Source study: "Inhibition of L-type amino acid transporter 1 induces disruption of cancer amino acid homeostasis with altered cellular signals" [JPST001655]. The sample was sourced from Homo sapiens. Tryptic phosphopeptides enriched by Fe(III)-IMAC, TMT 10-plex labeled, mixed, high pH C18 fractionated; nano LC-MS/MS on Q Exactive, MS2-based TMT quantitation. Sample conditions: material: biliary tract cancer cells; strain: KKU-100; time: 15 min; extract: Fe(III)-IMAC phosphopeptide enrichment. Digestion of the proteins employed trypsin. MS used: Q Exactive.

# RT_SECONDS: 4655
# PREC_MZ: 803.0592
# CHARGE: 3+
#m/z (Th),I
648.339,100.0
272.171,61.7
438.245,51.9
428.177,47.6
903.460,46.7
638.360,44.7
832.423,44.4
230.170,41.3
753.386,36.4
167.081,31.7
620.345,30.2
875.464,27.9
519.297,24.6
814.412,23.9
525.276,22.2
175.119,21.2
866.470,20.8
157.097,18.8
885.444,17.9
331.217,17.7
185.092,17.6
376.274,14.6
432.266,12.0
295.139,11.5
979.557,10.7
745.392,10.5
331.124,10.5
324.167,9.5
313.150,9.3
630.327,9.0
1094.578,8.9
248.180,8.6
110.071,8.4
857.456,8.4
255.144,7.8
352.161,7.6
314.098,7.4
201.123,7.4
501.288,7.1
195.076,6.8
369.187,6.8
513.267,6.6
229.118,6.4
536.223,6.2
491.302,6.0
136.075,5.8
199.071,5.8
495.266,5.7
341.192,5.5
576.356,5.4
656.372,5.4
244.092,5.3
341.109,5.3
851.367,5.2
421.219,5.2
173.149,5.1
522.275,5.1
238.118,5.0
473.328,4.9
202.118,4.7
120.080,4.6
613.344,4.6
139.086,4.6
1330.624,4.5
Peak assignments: y(1) +R 175.119, y(2) +P 272.171, y(4) +PS[Phospho] 536.223, y(7) +DLS 851.367, b(1) +[TMT6plex]-T 331.217, b(2) +T 432.266, b(3) +S 519.297, b(4) +E 648.339, b(5) +P 745.392, b(6) +S 832.423, b(7) +A 903.460, b(11) 1330.624, y(2)-NH3 255.144, y(3)-H3PO4 341.192, y(4)-H3PO4 438.245, y(5)-H3PO4 525.276, y(6)-H3PO4 638.360, y(7)-H3PO4 753.386, y(8)-H3PO4 866.470, y(9)-H3PO4 979.557, y(10)-H3PO4 1094.578, b(3)-H2O 501.288, b(4)-H2O 630.327, b(6)-H2O 814.412, b(7)-H2O 885.444, a(3) 491.302, a(4) 620.345, a(7) 875.464, int. PS-CO 157.097, int. PS-H2O 167.081, int. PS 185.092, int. LS 201.123, int. DL 229.118, int. QD 244.092, int. PSQ-H2O 295.139, int. PSQ 313.150, int. SQD 331.124, int. PSQD 428.177, whole tag 230.170
Sequence: [TMT6plex]-TTSEPSAPSQDLLDLSPS[Phospho]PR - 0.99
Modifications: a TMT 6/10/11-plex tag on the N-terminus and phosphorylation on S18 | Calculated monoisotopic mass: 2406.1519 Da | Explained intensity: 85% | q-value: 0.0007